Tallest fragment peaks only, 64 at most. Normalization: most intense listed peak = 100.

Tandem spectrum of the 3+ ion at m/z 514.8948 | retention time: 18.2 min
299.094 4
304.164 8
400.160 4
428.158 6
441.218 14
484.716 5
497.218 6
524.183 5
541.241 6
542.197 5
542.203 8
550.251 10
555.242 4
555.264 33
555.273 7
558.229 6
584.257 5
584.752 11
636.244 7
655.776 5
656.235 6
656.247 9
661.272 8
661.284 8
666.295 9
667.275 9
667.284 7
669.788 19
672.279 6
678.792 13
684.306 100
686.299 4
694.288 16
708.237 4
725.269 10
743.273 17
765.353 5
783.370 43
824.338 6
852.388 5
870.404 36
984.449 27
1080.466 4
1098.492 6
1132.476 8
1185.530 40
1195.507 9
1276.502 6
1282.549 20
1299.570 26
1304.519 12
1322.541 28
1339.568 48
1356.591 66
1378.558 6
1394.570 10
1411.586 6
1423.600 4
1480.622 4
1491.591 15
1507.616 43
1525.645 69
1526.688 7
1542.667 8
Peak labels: 304.164 is y2 +Q(+0.98)R, 441.218 is y3 +H, 555.264 is y4 +N, 684.306 is y5 +E, 783.370 is y6 +V, 870.404 is y7 +S, 984.449 is y8 +N, 1098.492 is y9 +N, 1185.530 is y10 +S, 1299.570 is y11 +N, 1356.591 is y12 +G, 678.792 is y12 2+, 666.295 is y5-H2O, 667.275 is y5-NH3, 765.353 is y6-H2O, 852.388 is y7-H2O, 1080.466 is y9-H2O, 541.241 is y9-NH3 2+, 584.257 is y10-H2O 2+, 584.752 is y10-NH3 2+, 1282.549 is y11-NH3, 1339.568 is y12-NH3, 669.788 is y12-H2O 2+, 428.158 is b4-NH3, 542.197 is b5-NH3, 656.247 is b6-NH3, 743.273 is b7-NH3, 1542.667 is precursor
Peptide: WGNSNNSVENHQ(+0.98)R
Estimated probability: 99%
Modified residues: deamidation on Q12; Chemical formula: C62H91N23O24; Monoisotopic mass: 1541.6607 Da; Precursor error: +1.2 ppm; Explained intensity: 61%; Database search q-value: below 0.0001; Residues the ladder does not order: Q12-R13

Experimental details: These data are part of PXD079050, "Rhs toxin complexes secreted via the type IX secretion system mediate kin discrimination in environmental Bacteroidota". The biological material was derived from Chryseobacterium nematophagum. Experimental condition: material: culture supernatant (secreted proteins); genotype: wild type; time: overnight culture; extract: TCA precipitation. The digesting enzyme was trypsin. These spectra were measured on timsTOF HT.